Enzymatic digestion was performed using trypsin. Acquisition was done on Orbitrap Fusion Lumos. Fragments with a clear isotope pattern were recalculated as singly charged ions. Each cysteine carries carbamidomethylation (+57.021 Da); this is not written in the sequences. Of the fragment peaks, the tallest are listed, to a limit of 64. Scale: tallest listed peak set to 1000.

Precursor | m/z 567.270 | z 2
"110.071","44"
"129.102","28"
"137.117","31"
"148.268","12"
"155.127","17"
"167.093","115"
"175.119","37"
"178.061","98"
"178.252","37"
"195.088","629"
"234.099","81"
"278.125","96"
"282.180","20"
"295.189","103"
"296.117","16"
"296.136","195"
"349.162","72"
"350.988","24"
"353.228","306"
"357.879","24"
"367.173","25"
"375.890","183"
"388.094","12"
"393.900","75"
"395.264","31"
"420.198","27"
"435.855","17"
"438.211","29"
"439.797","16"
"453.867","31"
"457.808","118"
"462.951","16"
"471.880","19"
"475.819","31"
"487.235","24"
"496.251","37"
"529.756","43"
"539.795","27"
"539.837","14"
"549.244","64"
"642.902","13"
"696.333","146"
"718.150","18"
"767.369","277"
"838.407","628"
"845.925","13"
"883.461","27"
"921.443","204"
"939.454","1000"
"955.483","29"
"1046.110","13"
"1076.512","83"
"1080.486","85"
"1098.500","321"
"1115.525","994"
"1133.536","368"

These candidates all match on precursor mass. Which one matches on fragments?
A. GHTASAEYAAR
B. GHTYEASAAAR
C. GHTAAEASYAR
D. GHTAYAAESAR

The peptide is GHTAAEASYAR (C). In terms of matched b and y ions, the counts are 8 for A, 6 for B, 11 for C and 8 for D.

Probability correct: 99%
Matched peaks: 175.119 [y1]; 496.251 [y4]; 696.333 [y6]; 767.369 [y7]; 838.407 [y8]; 939.454 [y9]; 1076.512 [y10]; 195.088 [b2]; 296.136 [b3]; 367.173 [b4]; 438.211 [b5]; 921.443 [y9-H2O]; 529.756 [y10-H2O^2+]; 278.125 [b3-H2O]; 349.162 [b4-H2O]; 420.198 [b5-H2O]; 549.244 [b6-H2O]; 167.093 [a2]; 1133.536 [prec]; 110.071 [imm H]